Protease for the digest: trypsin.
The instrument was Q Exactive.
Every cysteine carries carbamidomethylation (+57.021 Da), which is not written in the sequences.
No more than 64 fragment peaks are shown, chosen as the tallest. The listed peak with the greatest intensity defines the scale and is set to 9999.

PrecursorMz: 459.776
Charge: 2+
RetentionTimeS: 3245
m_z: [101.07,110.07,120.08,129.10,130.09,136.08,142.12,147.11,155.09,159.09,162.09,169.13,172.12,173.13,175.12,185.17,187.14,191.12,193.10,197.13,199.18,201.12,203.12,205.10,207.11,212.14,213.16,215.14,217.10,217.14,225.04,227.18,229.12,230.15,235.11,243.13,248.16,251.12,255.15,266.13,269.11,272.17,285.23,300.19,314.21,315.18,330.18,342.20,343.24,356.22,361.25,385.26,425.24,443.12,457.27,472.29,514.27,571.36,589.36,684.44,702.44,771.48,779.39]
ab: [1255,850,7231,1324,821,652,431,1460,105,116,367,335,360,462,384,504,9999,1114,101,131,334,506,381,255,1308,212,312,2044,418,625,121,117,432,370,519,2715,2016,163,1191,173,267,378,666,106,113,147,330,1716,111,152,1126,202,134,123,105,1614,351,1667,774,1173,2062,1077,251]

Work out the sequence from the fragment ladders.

The precursor's neutral mass is 917.537 Da, given m/z 459.776 and charge 2+.

The y ladder begins at 19.018 (water plus a proton) and is read from the C-terminus:
y1 175.12: +156.10 = R
y2 272.17: +97.05 = P
y3 385.26: +113.09 = L/I
y4 472.29: +87.03 = S
y5 571.36: +99.07 = V
y6 684.44: +113.08 = L/I
y7 771.48: +87.04 = S
From the last y ion up to MH+: 147.06 = F

The peptide matched here is FSLVSLPR; its mass is calculated as 917.533 Da. The mass differences alone cannot distinguish L from I.

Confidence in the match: confident
Fragment annotation:
175.12 y1
272.17 y2
385.26 y3
472.29 y4
571.36 y5
684.44 y6
771.48 y7
235.11 b2
255.15 y2-NH3
217.10 b2-H2O
330.18 b3-H2O
207.11 a2
300.19 internal SLV
120.08 F immonium